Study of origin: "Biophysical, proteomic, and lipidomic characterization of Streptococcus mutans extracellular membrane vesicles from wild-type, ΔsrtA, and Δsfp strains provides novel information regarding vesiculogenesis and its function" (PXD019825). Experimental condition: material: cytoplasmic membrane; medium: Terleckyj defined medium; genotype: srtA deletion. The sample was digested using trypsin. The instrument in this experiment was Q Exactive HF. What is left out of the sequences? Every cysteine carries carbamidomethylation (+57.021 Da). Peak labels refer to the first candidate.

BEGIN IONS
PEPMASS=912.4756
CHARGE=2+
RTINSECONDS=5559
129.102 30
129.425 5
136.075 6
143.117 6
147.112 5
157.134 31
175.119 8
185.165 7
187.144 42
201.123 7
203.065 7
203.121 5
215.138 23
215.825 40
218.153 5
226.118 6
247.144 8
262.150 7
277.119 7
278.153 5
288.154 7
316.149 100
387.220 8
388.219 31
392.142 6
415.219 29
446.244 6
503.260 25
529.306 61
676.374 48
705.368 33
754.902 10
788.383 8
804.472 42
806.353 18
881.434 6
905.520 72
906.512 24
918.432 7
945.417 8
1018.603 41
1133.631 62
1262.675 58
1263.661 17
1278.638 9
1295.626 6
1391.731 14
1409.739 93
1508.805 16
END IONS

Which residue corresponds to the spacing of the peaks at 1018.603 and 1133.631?
The separation is 115.028, consistent with aspartate (D) at residue mass 115.027.

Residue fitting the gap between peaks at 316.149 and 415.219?
With a residue mass of 99.068, valine (V) matches the gap of 99.070.

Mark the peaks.
y_1 175.12 | y_2 262.15 | y_5 529.31 | y_6 676.37 | y_7 804.47 | y_8 905.52 | y_9 1018.60 | y_10 1133.63 | y_11 1262.68 | y_12 1409.74 | y_12^2 705.37 | y_13 1508.81 | y_13^2 754.90 | b_2 203.07 | b_3 316.15 | b_4 415.22 | b_7 806.35 | b_11 1295.63 | y_12-H2O 1391.73 | b_11-NH3 1278.64 | a_3 288.15 | a_4 387.22 | int(IT-CO) 187.14 | int(IT) 215.14 | int(VF) 247.14 | int(FE) 277.12 | int(FED) 392.14

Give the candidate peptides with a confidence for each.
* SDLVFEDITKFPAVSR (confidence 90%)

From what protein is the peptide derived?
Phenylalanine--tRNA ligase beta subunit (pheT, Q8CWX2), residues 700 to 715.